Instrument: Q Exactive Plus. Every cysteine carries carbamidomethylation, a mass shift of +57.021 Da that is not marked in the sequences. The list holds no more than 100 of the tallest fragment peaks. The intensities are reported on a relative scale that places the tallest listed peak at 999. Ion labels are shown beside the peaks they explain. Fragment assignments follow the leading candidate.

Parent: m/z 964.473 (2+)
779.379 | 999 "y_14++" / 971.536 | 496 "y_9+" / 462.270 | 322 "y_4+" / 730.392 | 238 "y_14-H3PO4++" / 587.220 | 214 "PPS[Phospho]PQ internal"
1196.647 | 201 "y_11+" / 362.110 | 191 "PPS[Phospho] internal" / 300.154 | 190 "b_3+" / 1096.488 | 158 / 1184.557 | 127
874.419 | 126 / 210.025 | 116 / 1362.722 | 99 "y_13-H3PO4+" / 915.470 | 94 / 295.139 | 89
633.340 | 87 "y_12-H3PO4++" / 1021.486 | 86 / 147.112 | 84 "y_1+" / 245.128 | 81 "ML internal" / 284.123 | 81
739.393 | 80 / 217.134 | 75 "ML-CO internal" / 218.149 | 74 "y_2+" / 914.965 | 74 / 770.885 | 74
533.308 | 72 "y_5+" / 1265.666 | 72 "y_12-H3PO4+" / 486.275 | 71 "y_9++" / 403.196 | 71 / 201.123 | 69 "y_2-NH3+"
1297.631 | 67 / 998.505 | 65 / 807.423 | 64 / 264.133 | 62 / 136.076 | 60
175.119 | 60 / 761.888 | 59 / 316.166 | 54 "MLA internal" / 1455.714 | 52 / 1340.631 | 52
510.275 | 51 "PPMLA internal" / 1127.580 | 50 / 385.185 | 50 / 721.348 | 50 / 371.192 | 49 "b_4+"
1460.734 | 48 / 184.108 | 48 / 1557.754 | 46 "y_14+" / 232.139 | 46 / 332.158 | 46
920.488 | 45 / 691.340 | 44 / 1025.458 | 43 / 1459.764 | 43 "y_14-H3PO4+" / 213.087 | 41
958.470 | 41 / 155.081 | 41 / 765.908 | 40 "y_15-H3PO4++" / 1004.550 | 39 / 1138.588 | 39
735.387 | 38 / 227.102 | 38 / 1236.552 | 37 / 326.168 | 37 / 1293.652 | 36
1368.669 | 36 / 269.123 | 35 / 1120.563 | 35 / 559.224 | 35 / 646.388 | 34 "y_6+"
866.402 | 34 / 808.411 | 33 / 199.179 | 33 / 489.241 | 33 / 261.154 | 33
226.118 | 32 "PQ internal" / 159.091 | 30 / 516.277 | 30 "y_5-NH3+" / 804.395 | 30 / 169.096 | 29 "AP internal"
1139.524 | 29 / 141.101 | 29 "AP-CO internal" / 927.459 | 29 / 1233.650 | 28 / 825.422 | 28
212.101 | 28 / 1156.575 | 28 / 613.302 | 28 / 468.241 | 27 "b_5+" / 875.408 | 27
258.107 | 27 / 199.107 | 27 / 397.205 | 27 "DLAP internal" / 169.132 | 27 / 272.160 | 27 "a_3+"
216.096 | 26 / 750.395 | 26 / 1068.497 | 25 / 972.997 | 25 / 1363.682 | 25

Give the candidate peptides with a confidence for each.
ADLAPPS[Phospho]PQPPMLAPFAK - secure

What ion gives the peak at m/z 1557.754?
The signal at m/z 1557.754 corresponds to y_14+, namely the last 14 residues (PPSPQPPMLAPFAK), charge 1+.

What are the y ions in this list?
y1, y2, y4, y5, y6, y9, y11 and y14.